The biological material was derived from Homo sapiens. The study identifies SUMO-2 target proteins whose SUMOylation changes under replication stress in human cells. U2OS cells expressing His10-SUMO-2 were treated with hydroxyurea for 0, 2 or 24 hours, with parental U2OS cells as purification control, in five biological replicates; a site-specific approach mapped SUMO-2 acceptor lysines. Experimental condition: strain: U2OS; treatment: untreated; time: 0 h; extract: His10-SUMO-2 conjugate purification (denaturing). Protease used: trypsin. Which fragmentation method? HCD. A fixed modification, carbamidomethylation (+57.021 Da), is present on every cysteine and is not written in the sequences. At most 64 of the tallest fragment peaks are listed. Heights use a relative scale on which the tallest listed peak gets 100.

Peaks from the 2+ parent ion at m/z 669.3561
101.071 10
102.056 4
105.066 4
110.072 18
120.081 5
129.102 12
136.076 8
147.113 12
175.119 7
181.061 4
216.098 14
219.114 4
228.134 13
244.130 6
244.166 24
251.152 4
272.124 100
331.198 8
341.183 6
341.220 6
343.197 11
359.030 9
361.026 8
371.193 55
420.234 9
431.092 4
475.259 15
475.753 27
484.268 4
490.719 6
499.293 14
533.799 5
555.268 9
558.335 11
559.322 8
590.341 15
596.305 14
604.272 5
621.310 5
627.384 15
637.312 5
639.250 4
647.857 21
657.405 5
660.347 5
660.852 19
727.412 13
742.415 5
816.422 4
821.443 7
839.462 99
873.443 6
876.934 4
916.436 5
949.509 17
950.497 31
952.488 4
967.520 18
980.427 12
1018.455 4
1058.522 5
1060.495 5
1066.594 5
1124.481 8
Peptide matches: {"(carb)-DLVQPDKPASPK": 0.99}
Modified residues: carbamylation on the N-terminus
Formula: C58H96N16O20
Precursor mass error: -0.8 ppm
Bonds covered: 10 of 11
Source protein: Zinc finger CCCH domain-containing protein 14 (ZC3H14, Q6PJT7)
Protein positions: 506-517
Taxon: Homo sapiens
Residues the ladder does not order: P8-A9
Annotated peaks:
101.071 → immonium Q
129.102 → y1-H2O
147.113 → y1
228.134 → int(VQ)
244.130 → a2
244.166 → y2
272.124 → b2
331.198 → y3
341.183 → int(PDK)
341.220 → int(LVQ)
343.197 → a3
371.193 → b3
420.234 → y8^2
475.259 → y9-H2O^2
475.753 → y9-NH3^2
484.268 → y9^2
499.293 → y5
533.799 → y10^2
590.341 → y11^2
596.305 → b5
627.384 → y6
660.347 → p-H2O^2
742.415 → y7
839.462 → y8
949.509 → y9-H2O
950.497 → y9-NH3
967.520 → y9
1066.594 → y10